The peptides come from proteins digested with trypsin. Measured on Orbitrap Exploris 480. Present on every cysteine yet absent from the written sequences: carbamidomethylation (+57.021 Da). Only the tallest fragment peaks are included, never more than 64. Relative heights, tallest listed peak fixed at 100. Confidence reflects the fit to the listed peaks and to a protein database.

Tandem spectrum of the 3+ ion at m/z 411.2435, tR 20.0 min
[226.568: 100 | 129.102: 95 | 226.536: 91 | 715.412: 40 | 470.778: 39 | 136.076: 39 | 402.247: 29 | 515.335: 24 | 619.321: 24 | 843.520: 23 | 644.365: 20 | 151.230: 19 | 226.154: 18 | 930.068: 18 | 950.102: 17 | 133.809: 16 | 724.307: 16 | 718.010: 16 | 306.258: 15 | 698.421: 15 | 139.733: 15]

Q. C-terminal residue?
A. Arginine, written R.

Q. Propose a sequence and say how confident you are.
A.
1. KYPKAELQVR (99%)

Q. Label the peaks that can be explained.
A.
y3: 402.247
y4: 515.335
y5: 644.365
y6: 715.412
y7: 843.520
y8^2: 470.778
Y immonium: 136.076

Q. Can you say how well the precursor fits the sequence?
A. +0.2 ppm, based on a calculated m/z of 411.2434.

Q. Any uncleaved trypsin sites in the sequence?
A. Missed cleavages: 2; C-terminal to K1 and K4.

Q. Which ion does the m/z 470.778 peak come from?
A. At m/z 470.778 the ion is y8^2, which denotes the last 8 residues (PKAELQVR), charge 2+.